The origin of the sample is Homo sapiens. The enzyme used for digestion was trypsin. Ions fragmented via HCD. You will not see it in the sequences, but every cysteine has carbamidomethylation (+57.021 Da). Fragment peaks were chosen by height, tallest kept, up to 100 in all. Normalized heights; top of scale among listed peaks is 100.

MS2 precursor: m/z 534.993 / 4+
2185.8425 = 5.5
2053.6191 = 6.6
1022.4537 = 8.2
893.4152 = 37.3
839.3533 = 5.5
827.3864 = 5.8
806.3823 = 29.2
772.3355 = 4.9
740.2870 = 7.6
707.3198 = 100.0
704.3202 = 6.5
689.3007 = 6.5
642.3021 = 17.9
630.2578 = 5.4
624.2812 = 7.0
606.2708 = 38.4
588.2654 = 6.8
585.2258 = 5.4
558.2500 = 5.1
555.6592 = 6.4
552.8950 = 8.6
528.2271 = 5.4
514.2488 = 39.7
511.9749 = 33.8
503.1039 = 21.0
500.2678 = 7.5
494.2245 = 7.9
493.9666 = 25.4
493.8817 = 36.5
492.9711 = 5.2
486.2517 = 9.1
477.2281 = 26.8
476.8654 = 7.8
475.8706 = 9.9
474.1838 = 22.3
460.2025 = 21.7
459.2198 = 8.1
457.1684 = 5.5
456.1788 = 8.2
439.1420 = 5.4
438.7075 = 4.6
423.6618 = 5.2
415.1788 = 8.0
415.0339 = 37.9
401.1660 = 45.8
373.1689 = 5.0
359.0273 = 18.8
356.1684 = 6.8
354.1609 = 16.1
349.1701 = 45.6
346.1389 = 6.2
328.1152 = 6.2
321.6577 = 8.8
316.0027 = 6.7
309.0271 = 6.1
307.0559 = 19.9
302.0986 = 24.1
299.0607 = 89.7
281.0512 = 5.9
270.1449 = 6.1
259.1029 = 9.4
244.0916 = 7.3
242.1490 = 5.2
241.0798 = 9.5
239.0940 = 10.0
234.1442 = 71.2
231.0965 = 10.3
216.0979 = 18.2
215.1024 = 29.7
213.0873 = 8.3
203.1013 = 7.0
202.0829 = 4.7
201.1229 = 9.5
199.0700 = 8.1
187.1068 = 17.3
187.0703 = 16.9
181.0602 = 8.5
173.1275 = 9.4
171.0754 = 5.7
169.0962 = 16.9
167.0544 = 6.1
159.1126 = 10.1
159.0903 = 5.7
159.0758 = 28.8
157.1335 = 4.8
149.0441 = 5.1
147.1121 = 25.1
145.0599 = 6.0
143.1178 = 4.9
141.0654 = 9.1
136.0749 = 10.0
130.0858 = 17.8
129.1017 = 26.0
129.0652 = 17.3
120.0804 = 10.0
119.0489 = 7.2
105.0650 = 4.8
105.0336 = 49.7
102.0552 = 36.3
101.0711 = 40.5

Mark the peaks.
  147.1121 y1+ +K
  234.1442 y2+ +S
  349.1701 y3+ +D
  477.2281 y4+ +Q
  606.2708 y5+ +E
  707.3198 y6+ +T
  354.1609 y6++
  806.3823 y7+ +V
  893.4152 y8+ +S
  1022.4537 y9+ +E
  215.1024 b2+ +VD
  401.1660 b4+ +N[Deamidated]A
  514.2488 b5+ +L
  642.3021 b6+ +Q
  129.1017 y1-H2O+
  130.0858 y1-NH3+
  459.2198 y4-H2O+
  460.2025 y4-NH3+
  588.2654 y5-H2O+
  689.3007 y6-H2O+
  187.1068 a2+
  373.1689 a4+
  486.2517 a5+
  259.1029 SGN internal
  302.0986 DN[Deamidated]A internal
  415.1788 DN[Deamidated]AL internal
  474.1838 TEQD internal
  101.0711 imm. Q
  102.0552 imm. E

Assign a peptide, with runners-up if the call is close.
VDN[Deamidated]ALQSGNSQESVTEQDSK
Posterior probability: 99%

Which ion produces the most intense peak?
The signal at m/z 707.3198 corresponds to y6+, namely the last 6 residues (TEQDSK), charge 1+.

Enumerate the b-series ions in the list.
b2, b4, b5 and b6.